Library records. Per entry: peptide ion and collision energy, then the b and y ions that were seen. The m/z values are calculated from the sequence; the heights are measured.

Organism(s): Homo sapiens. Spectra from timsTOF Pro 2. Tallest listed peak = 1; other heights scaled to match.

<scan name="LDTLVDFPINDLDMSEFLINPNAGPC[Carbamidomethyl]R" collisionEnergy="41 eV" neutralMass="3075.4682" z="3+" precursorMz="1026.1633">
<mz>1356.705 1243.620 1137.038 1128.594 1014.551 998.484 885.400 804.414 771.357 674.304 657.345 542.318 489.224 432.202</mz>
<ab>0.51 0.26 0.40 0.51 0.30 0.55 0.76 0.39 1.00 0.62 0.68 0.66 0.68 0.51</ab>
<annotation>"b12" "b11" "y20++" "b10" "b9" "y9" "y8" "b7" "y7" "y6" "b6" "b5" "y4" "y3"</annotation>
</scan>

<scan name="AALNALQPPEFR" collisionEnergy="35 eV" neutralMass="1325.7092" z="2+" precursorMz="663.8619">
<mz>1184.642 1071.558 957.515 886.478 773.394 682.388 645.336 554.330 548.283 441.246 370.208 322.187 256.166</mz>
<ab>0.40 0.56 0.21 0.20 0.69 0.84 1.00 0.45 0.48 0.66 0.78 0.38 0.21</ab>
<annotation>"y10" "y9" "y8" "y7" "y6" "b7" "y5" "b6" "y4" "b5" "b4" "y2" "b3"</annotation>
</scan>

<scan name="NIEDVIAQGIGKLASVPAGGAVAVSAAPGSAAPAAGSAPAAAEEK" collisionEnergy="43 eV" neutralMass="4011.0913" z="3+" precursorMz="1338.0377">
<mz>1230.677 1202.609 976.490 930.453 776.884 715.362 547.272</mz>
<ab>0.52 0.55 0.61 0.35 1.00 0.81 0.45</ab>
<annotation>"b27++" "y29++" "y23++" "y10" "y18++" "y7" "y5"</annotation>
</scan>

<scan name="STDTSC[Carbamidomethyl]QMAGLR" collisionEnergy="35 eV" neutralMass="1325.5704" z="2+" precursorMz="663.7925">
<mz>1152.466 1138.498 1023.471 982.360 922.423 835.391 675.361 547.302 416.262 405.162 345.224 304.114</mz>
<ab>0.43 0.20 0.64 0.06 1.00 0.07 0.29 0.76 0.57 0.64 0.83 0.31</ab>
<annotation>"b11" "y10" "y9" "b9" "y8" "y7" "y6" "y5" "y4" "b4" "y3" "b3"</annotation>
</scan>

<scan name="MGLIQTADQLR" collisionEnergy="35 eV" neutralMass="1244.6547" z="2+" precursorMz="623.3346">
<mz>1114.621 1057.600 944.516 831.432 703.373 644.344 602.326 531.289 416.262 415.237 302.153 288.203</mz>
<ab>0.16 0.04 0.66 0.77 1.00 0.11 0.37 0.31 0.37 0.36 0.43 0.47</ab>
<annotation>"y10" "y9" "y8" "y7" "y6" "b6" "y5" "y4" "y3" "b4" "b3" "y2"</annotation>
</scan>

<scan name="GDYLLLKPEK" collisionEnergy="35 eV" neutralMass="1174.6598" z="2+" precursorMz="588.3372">
<mz>840.555 727.471 614.387 501.303 373.208 336.119</mz>
<ab>0.68 0.85 0.31 0.95 0.96 1.00</ab>
<annotation>"y7" "y6" "y5" "y4" "y3" "b3"</annotation>
</scan>

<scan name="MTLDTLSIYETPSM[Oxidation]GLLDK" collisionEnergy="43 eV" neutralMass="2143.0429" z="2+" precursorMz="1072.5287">
<mz>1469.719 1382.687 1269.603 1268.608 1167.560 1106.540 1038.518 977.497 876.450 875.454 779.397 762.370 692.365 675.338 562.254 545.329 488.308 461.206 375.224</mz>
<ab>0.31 0.47 0.75 0.65 0.50 0.40 0.46 0.08 0.74 0.32 0.33 0.38 0.22 0.27 1.00 0.61 0.16 0.69 0.20</ab>
<annotation>"y13" "y12" "y11" "b11" "b10" "y10" "b9" "y9" "y8" "b8" "y7" "b7" "y6" "b6" "b5" "y5" "y4" "b4" "y3"</annotation>
</scan>

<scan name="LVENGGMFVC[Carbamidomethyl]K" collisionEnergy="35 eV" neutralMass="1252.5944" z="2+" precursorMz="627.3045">
<mz>1140.518 1041.449 947.466 912.407 848.397 798.364 741.342 684.321 553.280 456.245 406.212 307.143</mz>
<ab>0.27 0.77 0.56 1.00 0.30 0.38 0.41 0.59 0.29 0.77 0.55 0.20</ab>
<annotation>"y10" "y9" "b9" "y8" "b8" "y7" "y6" "y5" "y4" "b4" "y3" "y2"</annotation>
</scan>

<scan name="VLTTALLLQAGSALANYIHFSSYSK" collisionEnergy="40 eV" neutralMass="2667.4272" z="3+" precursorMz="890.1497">
<mz>1228.645 1127.597 1035.536 978.994 922.452 858.423 825.544 822.904 715.359 712.460 599.376 571.272 486.292</mz>
<ab>0.41 0.42 0.51 0.66 1.00 0.46 0.39 0.74 0.37 0.39 0.28 0.35 0.54</ab>
<annotation>"y23++" "y21++" "y19++" "y18++" "y17++" "y16++" "b8" "y15++" "y12++" "b7" "b6" "y5" "b5"</annotation>
</scan>

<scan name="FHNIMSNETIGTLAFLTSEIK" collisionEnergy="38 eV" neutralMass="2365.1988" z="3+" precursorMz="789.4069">
<mz>1393.794 1345.620 1292.746 1244.573 1187.551 1179.662 1074.467 1021.593 989.491 984.522 973.420 908.509 844.377 837.472 730.334 690.403 673.314 643.302 622.790 577.319 512.262 487.213 476.271 422.692 399.178 285.135 260.197</mz>
<ab>0.11 0.21 0.23 0.38 0.22 0.28 0.32 0.15 0.25 0.39 0.07 0.46 0.28 1.00 0.33 0.33 0.19 0.31 0.52 0.44 0.47 0.52 0.39 0.55 0.34 0.31 0.32</ab>
<annotation>"y13" "b12" "y12" "b11" "b10" "y11" "b9" "y9" "b18++" "y18++" "b8" "y8" "b7" "y7" "b6" "y6" "b12++" "b5" "b11++" "y5" "b4" "b8++" "y4" "b7++" "b3" "b2" "y2"</annotation>
</scan>

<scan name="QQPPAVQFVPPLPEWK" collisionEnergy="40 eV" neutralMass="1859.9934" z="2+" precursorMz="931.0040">
<mz>1112.614 995.531 866.477 559.287 522.267</mz>
<ab>0.89 0.25 0.63 1.00 0.68</ab>
<annotation>"y9" "b9" "y7" "y4" "b5"</annotation>
</scan>

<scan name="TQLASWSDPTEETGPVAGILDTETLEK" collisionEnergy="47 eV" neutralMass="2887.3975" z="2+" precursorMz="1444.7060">
<mz>1189.631 1118.594 948.488 889.405 720.377</mz>
<ab>0.11 0.11 0.59 1.00 0.84</ab>
<annotation>"y11" "y10" "y8" "b8" "y6"</annotation>
</scan>